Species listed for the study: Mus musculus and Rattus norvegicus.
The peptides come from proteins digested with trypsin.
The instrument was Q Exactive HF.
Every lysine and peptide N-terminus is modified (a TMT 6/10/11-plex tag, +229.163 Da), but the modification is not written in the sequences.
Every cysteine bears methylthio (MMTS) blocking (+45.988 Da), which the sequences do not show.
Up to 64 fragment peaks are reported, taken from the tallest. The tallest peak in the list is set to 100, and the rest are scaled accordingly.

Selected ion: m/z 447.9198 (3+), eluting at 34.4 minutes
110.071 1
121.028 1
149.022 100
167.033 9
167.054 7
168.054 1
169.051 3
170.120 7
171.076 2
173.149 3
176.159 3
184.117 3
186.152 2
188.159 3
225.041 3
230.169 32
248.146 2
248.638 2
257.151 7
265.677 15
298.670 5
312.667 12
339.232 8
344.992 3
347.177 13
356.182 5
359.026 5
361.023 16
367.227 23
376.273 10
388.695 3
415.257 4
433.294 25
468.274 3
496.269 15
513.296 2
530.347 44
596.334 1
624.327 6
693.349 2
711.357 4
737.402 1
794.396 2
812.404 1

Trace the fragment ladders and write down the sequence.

From precursor m/z 447.9198 and charge 3+, the neutral mass comes to 1340.738 Da.

Stepping through the y ions from the C-terminus, beginning from water plus a proton (19.018):
y1 376.273: +357.255 = K(+229.16)
y2 433.294: +57.021 = G
y3 530.347: +97.053 = P
From the last y ion up to MH+: 811.40 = a gap, left open

b series | from N-terminus | start H+ (1.007):
b1 367.227: +366.220 = H with the terminal +229.16
b2 496.269: +129.042 = E
b3 624.327: +128.058 = Q
b4 711.357: +87.030 = S
b5 812.404: +101.047 = T
Remaining mass between the last b ion and MH+ - H2O: 511.33 = a gap, left open

Result: HEQSTPGK, 1340.745 Da (calculated).

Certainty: 0.99
Ion assignments:
  110.071 immonium H
  184.117 b1^2
  230.169 intact tag
  248.638 b2^2
  265.677 y3^2
  312.667 b3^2
  339.232 a1
  347.177 b4-H2O^2
  356.182 b4^2
  367.227 b1
  376.273 y1
  433.294 y2
  468.274 a2
  496.269 b2
  530.347 y3
  596.334 a3
  624.327 b3
  693.349 b4-H2O
  711.357 b4
  794.396 b5-H2O
  812.404 b5